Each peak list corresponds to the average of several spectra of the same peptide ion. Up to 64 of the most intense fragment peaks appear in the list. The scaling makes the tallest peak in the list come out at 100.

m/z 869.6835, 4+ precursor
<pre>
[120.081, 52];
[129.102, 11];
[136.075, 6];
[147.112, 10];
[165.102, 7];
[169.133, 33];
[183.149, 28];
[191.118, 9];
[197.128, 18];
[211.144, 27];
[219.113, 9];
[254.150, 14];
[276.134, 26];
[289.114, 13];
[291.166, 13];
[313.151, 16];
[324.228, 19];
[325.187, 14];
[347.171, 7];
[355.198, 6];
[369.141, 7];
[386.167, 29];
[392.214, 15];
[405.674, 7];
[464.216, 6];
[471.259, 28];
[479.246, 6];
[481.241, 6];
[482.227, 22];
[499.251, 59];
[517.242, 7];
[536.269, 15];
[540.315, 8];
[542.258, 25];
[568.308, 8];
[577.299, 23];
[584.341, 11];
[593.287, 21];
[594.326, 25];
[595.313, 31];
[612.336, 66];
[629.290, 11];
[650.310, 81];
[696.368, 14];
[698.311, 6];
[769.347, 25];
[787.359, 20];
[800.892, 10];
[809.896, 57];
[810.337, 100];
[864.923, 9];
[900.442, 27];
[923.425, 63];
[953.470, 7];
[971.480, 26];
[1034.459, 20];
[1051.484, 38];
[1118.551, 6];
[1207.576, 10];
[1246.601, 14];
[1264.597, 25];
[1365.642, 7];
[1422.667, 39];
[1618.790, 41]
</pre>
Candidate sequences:
1. SSNPIIPSQSAASSAIAFQPVGTGGVQLC(+57.02)GGGSTGSK 99%
Modifications: carbamidomethylation on C29 | Molecular formula: C146H239N43O53S | Bond coverage: 20 of 36 | Organism: Homo sapiens | Order not shown by the fragments: S1-N3, P7-S13, S14-Q19, P20-V21, G25-V26, G35-S36
Fragment matches:
y1 147.112
y3 291.166
y4 392.214
y5 479.246
y6 536.269
y7 593.287
y8 650.310
y9 810.337
y9++ 405.674
y10 923.425
y11 1051.484
y13 1207.576
y14 1264.597
y15 1365.642
y16 1422.667
y18 1618.790
y18++ 809.896
y24++ 1118.551
b3 289.114
b4 386.167
b5 499.251
b6 612.336
y1-H2O 129.102
y11-NH3 1034.459
y11-H2O++ 517.242
y18-H2O++ 800.892
y19-H2O++ 864.923
b4-NH3 369.141
b5-H2O 481.241
b5-NH3 482.227
b6-H2O 594.326
b6-NH3 595.313
a5 471.259
a6 584.341
int. PV-CO 169.133
int. PI-CO 183.149
int. AF-CO 191.118
int. PV 197.128
int. PI 211.144
int. AF 219.113
int. PVG 254.150
int. FQ 276.134
int. PSQ 313.151
int. PII 324.228
int. NPI 325.187
int. AFQ 347.171
int. PVGT 355.198
int. PSQSAA 542.258
immonium F 120.081

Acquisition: The origin of the sample is Homo sapiens. Note that fragmentation was by HCD.